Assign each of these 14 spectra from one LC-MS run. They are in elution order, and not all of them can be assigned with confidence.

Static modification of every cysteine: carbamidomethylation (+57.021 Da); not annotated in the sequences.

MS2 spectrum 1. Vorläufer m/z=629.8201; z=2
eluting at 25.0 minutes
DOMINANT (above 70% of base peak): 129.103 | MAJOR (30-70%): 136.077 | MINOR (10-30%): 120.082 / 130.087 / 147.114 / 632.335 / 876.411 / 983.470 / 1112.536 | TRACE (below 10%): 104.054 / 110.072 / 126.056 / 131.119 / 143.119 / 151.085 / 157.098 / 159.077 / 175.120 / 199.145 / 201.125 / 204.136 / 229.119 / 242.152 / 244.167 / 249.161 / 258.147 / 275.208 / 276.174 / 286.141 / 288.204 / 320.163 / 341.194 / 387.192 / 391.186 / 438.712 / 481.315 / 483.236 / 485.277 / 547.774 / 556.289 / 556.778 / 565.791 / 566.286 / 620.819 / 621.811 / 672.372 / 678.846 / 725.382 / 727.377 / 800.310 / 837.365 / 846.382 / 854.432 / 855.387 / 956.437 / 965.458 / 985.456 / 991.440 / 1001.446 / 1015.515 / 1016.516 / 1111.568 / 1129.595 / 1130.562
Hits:
1. FKEEEDALKK and a sodium ion in place of a proton (+21.982 Da), position not fixed by the fragments - highly likely
Annotation: 120.082 [F immonium] | 129.103 [y1-H2O] | 130.087 [y1-NH3] | 147.114 [y1] | 275.208 [y2] | 276.174 [b2] | 387.192 [int. KEE] | 483.236 [y8-H2O^2] | 547.774 [y9-NH3^2] | 556.289 [y9^2] | 556.778 [b9^2] | 620.819 [prec-H2O^2] | 725.382 [y6] | 800.310 [b6] | 854.432 [y7] | 965.458 [y8-H2O] | 983.470 [y8] | 1111.568 [y9] | 1112.536 [b9]

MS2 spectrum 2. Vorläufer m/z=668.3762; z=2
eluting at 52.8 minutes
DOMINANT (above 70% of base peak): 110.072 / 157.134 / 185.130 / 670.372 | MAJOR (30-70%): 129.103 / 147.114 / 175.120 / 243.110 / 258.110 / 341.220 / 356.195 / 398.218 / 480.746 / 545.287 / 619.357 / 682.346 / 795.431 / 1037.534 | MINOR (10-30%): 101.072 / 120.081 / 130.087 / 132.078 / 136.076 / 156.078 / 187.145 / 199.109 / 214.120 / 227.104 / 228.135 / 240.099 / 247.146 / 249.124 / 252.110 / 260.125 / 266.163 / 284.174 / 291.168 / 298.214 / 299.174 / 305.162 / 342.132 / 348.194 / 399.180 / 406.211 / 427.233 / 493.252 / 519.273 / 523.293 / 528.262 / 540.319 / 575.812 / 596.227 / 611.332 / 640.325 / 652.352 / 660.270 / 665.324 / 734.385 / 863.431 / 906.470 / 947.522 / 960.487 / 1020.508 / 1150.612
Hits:
1. LAINQLHFNHK at M+1 - almost certain
Calculated mass: 1333.7255 Da
Share of listed intensity explained: 59%
Residues whose order the peaks leave open: N4-Q5
Annotation: 101.072 [Q immonium] | 110.072 [H immonium] | 120.081 [F immonium] | 129.103 [y1-H2O] | 130.087 [y1-NH3] | 147.114 [y1] | 157.134 [a2] | 185.130 [b2] | 228.135 [int. IN] | 243.110 [int. NQ] | 252.110 [int. NH] | 266.163 [y2-H2O] | 284.174 [y2] | 298.214 [b3] | 299.174 [int. AIN] | 356.195 [int. INQ] | 398.218 [y3] | 399.180 [int. HFN] | 427.233 [int. AINQ] | 493.252 [int. NQLH] | 519.273 [y8^2] | 523.293 [b5-NH3] | 528.262 [y4-NH3] | 540.319 [b5] | 545.287 [y4] | 575.812 [y9^2] | 611.332 [y10^2] | 665.324 [y5-NH3] | 682.346 [y5] | 795.431 [y6] | 906.470 [y7-NH3] | 1020.508 [y8-NH3] | 1037.534 [y8] | 1150.612 [y9]

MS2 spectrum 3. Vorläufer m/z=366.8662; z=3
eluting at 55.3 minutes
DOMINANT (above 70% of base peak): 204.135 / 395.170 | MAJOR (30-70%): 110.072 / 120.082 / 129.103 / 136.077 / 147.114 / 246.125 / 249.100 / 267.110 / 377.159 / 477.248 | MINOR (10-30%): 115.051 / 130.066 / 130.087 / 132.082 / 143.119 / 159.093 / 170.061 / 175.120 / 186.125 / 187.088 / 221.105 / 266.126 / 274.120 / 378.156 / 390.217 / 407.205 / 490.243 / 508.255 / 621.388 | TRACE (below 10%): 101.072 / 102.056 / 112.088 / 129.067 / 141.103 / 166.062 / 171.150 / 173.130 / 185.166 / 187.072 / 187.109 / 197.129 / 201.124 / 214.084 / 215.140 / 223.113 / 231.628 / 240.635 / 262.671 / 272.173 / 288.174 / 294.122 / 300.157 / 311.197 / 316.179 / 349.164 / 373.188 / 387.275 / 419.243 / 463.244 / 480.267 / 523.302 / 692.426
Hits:
1. EHQLISWGK at M+1 - almost certain
Calculated mass: 1096.5665 Da
Share of listed intensity explained: 62%
Residues whose order the peaks leave open: E1-H2
Annotation: 101.072 [Q immonium] | 102.056 [a1] | 110.072 [H immonium] | 129.103 [y1-H2O] | 130.087 [y1-NH3] | 147.114 [y1] | 159.093 [W immonium] | 173.130 [int. IS-CO] | 186.125 [y2-H2O] | 187.109 [y2-NH3] | 201.124 [int. IS] | 204.135 [y2] | 246.125 [int. SW-CO] | 249.100 [b2-H2O] | 266.126 [int. HQ] | 267.110 [b2] | 274.120 [int. SW] | 373.188 [y3-NH3] | 377.159 [b3-H2O] | 390.217 [y3] | 395.170 [b3] | 477.248 [y4] | 490.243 [b4-H2O] | 508.255 [b4]

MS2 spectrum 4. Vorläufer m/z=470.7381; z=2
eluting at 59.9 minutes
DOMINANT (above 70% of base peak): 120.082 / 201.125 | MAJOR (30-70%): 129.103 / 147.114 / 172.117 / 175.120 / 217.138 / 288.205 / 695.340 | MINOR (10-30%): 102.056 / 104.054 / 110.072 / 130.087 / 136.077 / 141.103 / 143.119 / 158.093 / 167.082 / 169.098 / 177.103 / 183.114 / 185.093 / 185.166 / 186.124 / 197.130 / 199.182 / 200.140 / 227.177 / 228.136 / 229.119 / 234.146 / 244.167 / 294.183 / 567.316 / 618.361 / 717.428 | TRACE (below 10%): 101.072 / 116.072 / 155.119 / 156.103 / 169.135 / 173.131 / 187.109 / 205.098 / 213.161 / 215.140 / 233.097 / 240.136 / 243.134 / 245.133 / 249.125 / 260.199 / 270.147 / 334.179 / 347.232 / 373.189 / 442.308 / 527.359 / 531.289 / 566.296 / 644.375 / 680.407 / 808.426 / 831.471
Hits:
1. MIEYDLR at M+1 - highly likely
Calculated mass: 938.4532 Da
Share of listed intensity explained: 25%
Residues whose order the peaks leave open: Y4-D5
Annotation: 102.056 [E immonium] | 104.054 [M immonium] | 136.077 [Y immonium] | 158.093 [y1-NH3] | 175.120 [y1] | 217.138 [a2] | 245.133 [b2] | 288.205 [y2] | 566.296 [y4] | 695.340 [y5] | 808.426 [y6]

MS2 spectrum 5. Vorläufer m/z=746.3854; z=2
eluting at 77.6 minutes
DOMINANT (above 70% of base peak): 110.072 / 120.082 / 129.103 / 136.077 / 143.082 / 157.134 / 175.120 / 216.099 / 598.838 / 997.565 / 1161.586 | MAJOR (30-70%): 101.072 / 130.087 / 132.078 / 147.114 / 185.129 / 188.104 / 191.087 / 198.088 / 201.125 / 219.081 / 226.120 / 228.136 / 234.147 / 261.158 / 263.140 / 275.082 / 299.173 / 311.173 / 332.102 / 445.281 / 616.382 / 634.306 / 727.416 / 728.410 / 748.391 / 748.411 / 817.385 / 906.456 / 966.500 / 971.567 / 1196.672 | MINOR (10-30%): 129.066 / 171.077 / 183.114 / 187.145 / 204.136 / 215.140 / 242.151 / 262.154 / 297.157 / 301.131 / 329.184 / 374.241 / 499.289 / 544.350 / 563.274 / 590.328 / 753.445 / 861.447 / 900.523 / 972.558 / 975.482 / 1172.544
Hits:
1. NTISVNNLADDVSK at M+2 - almost certain
Calculated mass: 1488.7420 Da
Share of listed intensity explained: 24%
Residues whose order the peaks leave open: N1-T2, S4-V5, N6-L8, D10-V12
Annotation: 129.103 [y1-H2O] | 130.087 [y1-NH3] | 147.114 [y1] | 188.104 [a2] | 198.088 [b2-H2O] | 216.099 [b2] | 234.147 [y2] | 299.173 [int. NLA] | 311.173 [b3-H2O] | 329.184 [b3] | 563.274 [y5] | 634.306 [y6] | 975.482 [y9] | 1161.586 [y11]

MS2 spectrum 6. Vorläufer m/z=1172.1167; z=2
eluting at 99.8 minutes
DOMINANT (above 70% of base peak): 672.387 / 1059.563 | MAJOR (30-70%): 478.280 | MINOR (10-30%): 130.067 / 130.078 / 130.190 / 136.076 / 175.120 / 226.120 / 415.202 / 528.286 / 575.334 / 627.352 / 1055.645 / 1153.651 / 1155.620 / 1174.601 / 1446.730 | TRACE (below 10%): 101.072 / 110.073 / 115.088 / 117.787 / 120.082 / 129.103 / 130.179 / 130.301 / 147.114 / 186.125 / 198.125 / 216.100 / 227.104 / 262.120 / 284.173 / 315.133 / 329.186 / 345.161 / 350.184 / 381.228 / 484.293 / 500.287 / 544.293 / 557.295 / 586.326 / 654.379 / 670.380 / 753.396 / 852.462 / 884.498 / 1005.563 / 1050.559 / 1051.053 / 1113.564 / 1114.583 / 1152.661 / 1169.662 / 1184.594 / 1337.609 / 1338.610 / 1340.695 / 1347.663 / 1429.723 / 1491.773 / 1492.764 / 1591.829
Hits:
1. PQPPGYIVGTVNDAYVPPPPHK - highly likely
Calculated mass: 2342.2059 Da
Share of listed intensity explained: 55%
Residues whose order the peaks leave open: P1-Q2, P3-I7, G9-D13, A14-V16
Annotation: 101.072 [Q immonium] | 110.073 [H immonium] | 129.103 [y1-H2O] | 136.076 [Y immonium] | 147.114 [y1] | 198.125 [a2] | 226.120 [b2] | 284.173 [y2] | 381.228 [y3] | 415.202 [int. PPGY] | 478.280 [y4] | 528.286 [int. PPGYI] | 575.334 [y5] | 627.352 [int. PPGYIV] | 672.387 [y6] | 753.396 [b7] | 852.462 [b8] | 1005.563 [y9] | 1050.559 [y20-H2O^2] | 1051.053 [y20-NH3^2] | 1059.563 [y20^2] | 1114.583 [y21-H2O^2] | 1491.773 [y14] | 1492.764 [y14 M+1]

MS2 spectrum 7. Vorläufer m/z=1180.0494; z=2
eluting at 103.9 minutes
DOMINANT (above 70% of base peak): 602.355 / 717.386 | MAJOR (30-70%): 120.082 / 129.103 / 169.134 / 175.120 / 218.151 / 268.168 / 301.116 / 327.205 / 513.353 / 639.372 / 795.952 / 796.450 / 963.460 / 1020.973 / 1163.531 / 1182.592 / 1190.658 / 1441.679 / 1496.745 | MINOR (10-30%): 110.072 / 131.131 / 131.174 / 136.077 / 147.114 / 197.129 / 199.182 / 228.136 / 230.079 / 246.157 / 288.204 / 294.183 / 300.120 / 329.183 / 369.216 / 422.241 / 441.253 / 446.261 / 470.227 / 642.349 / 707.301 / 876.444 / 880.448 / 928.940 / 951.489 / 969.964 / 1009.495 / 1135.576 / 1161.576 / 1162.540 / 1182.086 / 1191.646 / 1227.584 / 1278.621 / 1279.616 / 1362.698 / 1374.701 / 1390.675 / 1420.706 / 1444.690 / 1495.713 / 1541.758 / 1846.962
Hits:
1. SDPVATSCVYVTDSPEDIQFK at M+1 - highly likely
Calculated mass: 2357.0733 Da
Share of listed intensity explained: 20%
Residues whose order the peaks leave open: S1-P3, V4-A5, T6-V9, V11-S14, P15-I18
Annotation: 120.082 [F immonium] | 129.103 [y1-H2O] | 136.077 [Y immonium] | 147.114 [y1] | 294.183 [y2] | 300.120 [b3] | 422.241 [y3] | 470.227 [b5] | 876.444 [y7] | 1020.973 [y18-H2O^2] | 1162.540 [y10-NH3] | 1278.621 [y11] | 1279.616 [y11 M+1] | 1441.679 [y12]

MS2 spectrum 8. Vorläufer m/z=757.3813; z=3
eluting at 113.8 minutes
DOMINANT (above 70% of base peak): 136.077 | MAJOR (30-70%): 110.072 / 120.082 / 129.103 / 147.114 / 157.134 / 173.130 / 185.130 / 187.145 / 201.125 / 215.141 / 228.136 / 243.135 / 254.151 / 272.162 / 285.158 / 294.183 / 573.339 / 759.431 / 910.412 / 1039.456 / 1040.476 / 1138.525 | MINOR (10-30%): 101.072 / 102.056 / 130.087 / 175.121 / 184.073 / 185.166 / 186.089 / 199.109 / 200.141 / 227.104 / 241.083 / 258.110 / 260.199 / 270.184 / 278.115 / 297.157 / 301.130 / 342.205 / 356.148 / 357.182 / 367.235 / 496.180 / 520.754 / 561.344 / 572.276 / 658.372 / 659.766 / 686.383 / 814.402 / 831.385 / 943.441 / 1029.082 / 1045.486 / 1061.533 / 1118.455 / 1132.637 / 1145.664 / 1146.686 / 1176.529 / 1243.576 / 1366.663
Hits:
1. TLGEVNAESLEVSYKDLADSK at M+2 - less likely
2. TLGEVN[+0.9840]AESLEVSYKDLADSK at M+1 - less likely
Annotation for the leading candidate: 102.056 [E immonium] | 129.103 [y1-H2O] | 130.087 [y1-NH3] | 136.077 [Y immonium] | 147.114 [y1] | 187.145 [a2] | 215.141 [b2] | 254.151 [b3-H2O] | 272.162 [b3] | 814.402 [b8] | 1061.533 [b20^2]

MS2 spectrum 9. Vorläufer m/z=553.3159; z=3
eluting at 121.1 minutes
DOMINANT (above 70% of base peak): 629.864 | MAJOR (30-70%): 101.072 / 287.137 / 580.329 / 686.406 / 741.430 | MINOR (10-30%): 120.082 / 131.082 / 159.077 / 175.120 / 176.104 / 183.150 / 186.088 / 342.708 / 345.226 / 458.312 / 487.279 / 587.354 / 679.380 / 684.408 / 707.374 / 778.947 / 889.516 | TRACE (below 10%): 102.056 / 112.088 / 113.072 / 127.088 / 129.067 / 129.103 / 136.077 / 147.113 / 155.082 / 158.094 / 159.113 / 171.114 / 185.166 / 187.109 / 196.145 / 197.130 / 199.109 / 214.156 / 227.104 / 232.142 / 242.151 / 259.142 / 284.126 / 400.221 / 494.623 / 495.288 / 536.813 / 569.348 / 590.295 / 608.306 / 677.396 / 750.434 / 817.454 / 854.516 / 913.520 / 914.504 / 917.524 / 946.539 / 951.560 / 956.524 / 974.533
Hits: unassigned

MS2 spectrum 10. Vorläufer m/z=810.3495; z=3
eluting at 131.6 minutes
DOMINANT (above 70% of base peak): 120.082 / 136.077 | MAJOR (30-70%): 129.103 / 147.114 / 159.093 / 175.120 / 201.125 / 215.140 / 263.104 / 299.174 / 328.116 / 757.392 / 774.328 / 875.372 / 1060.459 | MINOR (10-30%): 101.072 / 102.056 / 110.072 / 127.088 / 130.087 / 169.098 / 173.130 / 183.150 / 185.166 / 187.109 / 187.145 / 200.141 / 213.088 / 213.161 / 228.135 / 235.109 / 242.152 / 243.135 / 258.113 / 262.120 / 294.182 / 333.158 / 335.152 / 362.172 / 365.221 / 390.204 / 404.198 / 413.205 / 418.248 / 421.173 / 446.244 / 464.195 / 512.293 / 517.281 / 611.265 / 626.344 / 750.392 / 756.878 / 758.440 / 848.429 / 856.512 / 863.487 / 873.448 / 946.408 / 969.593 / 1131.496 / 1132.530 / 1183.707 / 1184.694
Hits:
1. QEYFCSLPDDINATYFECR at M+1 - almost certain
Calculated mass: 2427.0147 Da
Share of listed intensity explained: 38%
Residues whose order the peaks leave open: Q1-E2, F4-I11
Annotation: 101.072 [a1] | 102.056 [E immonium] | 120.082 [F immonium] | 136.077 [Y immonium] | 175.120 [y1] | 258.113 [b2] | 299.174 [int. INA] | 328.116 [int. PDD] | 335.152 [y2] | 413.205 [int. SLPD] | 421.173 [b3] | 464.195 [y3] | 611.265 [y4] | 774.328 [y5] | 875.372 [y6] | 946.408 [y7] | 1060.459 [y8]

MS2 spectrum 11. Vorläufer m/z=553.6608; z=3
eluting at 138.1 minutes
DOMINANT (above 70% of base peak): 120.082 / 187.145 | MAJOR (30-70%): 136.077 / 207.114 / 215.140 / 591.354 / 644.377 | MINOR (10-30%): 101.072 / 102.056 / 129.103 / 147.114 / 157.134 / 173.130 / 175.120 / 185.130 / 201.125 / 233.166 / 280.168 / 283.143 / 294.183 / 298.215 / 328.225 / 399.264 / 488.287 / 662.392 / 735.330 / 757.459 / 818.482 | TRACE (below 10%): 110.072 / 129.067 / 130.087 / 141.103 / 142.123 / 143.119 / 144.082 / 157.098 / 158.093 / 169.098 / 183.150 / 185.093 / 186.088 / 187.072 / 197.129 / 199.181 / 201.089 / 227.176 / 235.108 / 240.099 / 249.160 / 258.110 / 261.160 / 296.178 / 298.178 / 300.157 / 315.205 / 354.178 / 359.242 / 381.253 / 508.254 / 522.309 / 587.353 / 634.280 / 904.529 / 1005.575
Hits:
1. TILALAEQGVAPSIFK at M+1 - almost certain
Calculated mass: 1656.9451 Da
Share of listed intensity explained: 71%
Residues whose order the peaks leave open: T1-I2, L5-Q8, G9-V10, P12-I14
Annotation: 101.072 [Q immonium] | 102.056 [E immonium] | 120.082 [F immonium] | 129.103 [y1-H2O] | 130.087 [y1-NH3] | 141.103 [int. AP-CO] | 147.114 [y1] | 157.098 [int. GV] | 157.134 [int. LA-CO] | 158.093 [int. QG-CO] | 169.098 [int. AP] | 173.130 [int. SI-CO] | 185.093 [int. PS] | 185.130 [int. LA] | 186.088 [int. QG] | 187.145 [a2] | 197.129 [b2-H2O] | 199.181 [int. IL-CO] | 201.089 [int. AE] | 201.125 [int. SI] | 215.140 [b2] | 227.176 [int. IL] | 233.166 [int. IF-CO] | 240.099 [int. EQ-H2O] | 258.110 [int. EQ] | 261.160 [int. IF] | 280.168 [int. PSI-H2O] | 294.183 [y2] | 296.178 [y5^2] | 298.178 [int. PSI] | 298.215 [int. ILA] | 328.225 [b3] | 381.253 [b4-H2O] | 399.264 [b4] | 591.354 [y5] | 644.377 [y6-H2O] | 662.392 [y6] | 818.482 [y8]

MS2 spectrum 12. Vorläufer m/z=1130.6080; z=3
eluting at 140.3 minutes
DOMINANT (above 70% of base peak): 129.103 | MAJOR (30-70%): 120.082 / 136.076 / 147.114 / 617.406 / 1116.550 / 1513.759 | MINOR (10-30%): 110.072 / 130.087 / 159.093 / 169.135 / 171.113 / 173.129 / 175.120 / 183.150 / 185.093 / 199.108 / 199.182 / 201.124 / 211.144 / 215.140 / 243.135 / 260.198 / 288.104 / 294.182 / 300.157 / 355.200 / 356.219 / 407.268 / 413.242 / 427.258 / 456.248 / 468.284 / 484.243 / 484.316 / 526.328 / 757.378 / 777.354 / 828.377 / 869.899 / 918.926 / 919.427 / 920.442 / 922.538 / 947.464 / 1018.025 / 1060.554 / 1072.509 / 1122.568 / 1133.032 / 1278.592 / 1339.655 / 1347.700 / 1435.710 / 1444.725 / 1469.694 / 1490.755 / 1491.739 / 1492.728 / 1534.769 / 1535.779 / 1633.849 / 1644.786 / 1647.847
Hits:
1. ELIAVPGSLIPESGLPVTTPTAQPVSDNQDTLK at M+2 - highly likely
Calculated mass: 3386.7821 Da
Share of listed intensity explained: 35%
Residues whose order the peaks leave open: E1-L2, P6-T19, P20-Q23, P24-V25, S26-T31
Annotation: 129.103 [y1-H2O] | 130.087 [y1-NH3] | 147.114 [y1] | 215.140 [a2] | 243.135 [b2] | 260.198 [y2] | 300.157 [int. TTP] | 355.200 [int. PGSL] | 356.219 [b3] | 427.258 [b4] | 468.284 [int. PGSLI] | 484.243 [int. PESGL] | 526.328 [b5] | 757.378 [y14^2] | 920.442 [y8] | 1116.550 [y10] | 1513.759 [y14]

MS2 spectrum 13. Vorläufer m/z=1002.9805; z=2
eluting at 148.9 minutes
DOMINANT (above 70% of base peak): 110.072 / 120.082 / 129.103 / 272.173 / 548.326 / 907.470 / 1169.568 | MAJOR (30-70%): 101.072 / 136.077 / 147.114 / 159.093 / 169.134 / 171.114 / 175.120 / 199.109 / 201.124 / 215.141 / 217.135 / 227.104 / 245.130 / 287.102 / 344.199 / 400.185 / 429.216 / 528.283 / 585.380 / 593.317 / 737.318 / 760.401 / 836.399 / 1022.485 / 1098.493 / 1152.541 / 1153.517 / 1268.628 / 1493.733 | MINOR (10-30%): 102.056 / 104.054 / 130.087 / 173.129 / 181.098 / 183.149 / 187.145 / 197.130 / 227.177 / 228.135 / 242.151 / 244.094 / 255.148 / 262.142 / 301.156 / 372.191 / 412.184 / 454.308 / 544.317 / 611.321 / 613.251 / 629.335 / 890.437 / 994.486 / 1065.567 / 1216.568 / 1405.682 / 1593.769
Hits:
1. PEGQTSHVFDFPDYIPR - almost certain
Calculated mass: 2003.9377 Da
Share of listed intensity explained: 50%
Residues whose order the peaks leave open: P1-E2, G3-Q4, T5-S6, P12-D13, Y14-I15
Annotation: 101.072 [Q immonium] | 102.056 [E immonium] | 110.072 [H immonium] | 120.082 [F immonium] | 136.077 [Y immonium] | 175.120 [y1] | 199.109 [a2] | 217.135 [int. FP-CO] | 227.104 [b2] | 245.130 [int. FP] | 255.148 [y2-NH3] | 272.173 [y2] | 412.184 [b4] | 548.326 [y4] | 737.318 [b7] | 760.401 [y6] | 836.399 [b8] | 890.437 [y7-NH3] | 907.470 [y7] | 1022.485 [y8] | 1098.493 [b10] | 1152.541 [y9-NH3] | 1169.568 [y9] | 1268.628 [y10] | 1405.682 [y11] | 1593.769 [y13]

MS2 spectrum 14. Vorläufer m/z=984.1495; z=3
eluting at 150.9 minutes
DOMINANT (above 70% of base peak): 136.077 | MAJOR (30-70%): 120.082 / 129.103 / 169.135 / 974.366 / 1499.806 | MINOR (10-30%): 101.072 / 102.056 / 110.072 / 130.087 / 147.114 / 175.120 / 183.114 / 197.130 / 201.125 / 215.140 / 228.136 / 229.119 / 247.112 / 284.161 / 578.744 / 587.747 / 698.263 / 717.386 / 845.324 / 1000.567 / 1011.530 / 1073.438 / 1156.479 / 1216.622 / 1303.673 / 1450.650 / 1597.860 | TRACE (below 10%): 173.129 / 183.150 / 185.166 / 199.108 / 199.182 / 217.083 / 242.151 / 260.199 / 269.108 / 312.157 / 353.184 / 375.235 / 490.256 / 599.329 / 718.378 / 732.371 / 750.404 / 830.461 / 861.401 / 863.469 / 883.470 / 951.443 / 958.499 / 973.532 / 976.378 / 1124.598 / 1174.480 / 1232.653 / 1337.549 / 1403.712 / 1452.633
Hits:
1. HMQDEGFEVTYLPVSSEGLINLDDLK at M+1 - almost certain
Calculated mass: 2948.4114 Da
Share of listed intensity explained: 76%
Residues whose order the peaks leave open: H1-M2, Q3-G6, P13-V14, S16-E17, G18-L19, N21-L22
Annotation: 101.072 [Q immonium] | 102.056 [E immonium] | 110.072 [H immonium] | 120.082 [F immonium] | 129.103 [y1-H2O] | 130.087 [y1-NH3] | 136.077 [Y immonium] | 147.114 [y1] | 169.135 [int. PV-CO] | 173.129 [int. VT-CO] | 183.114 [int. VT-H2O] | 197.130 [int. PV] | 201.125 [int. VT] | 217.083 [int. SE] | 228.136 [int. IN] | 229.119 [int. EV] | 260.199 [y2] | 269.108 [b2] | 284.161 [int. PVS] | 490.256 [y4] | 578.744 [b10-H2O^2] | 587.747 [b10^2] | 698.263 [b6] | 717.386 [y6] | 750.404 [y14^2] | 830.461 [y7] | 845.324 [b7] | 974.366 [b8] | 1000.567 [y9] | 1073.438 [b9] | 1156.479 [b10-H2O] | 1174.480 [b10] | 1216.622 [y11] | 1303.673 [y12] | 1337.549 [b11] | 1450.650 [b12] | 1499.806 [y14]

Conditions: The sample is from Candida albicans. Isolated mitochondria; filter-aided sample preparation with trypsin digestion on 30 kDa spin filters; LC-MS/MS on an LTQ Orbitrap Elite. Sample details: material: isolated mitochondria; extract: FASP trypsin digest. Proteins were subjected to digestion with trypsin. Instrument: LTQ Orbitrap Elite, HCD.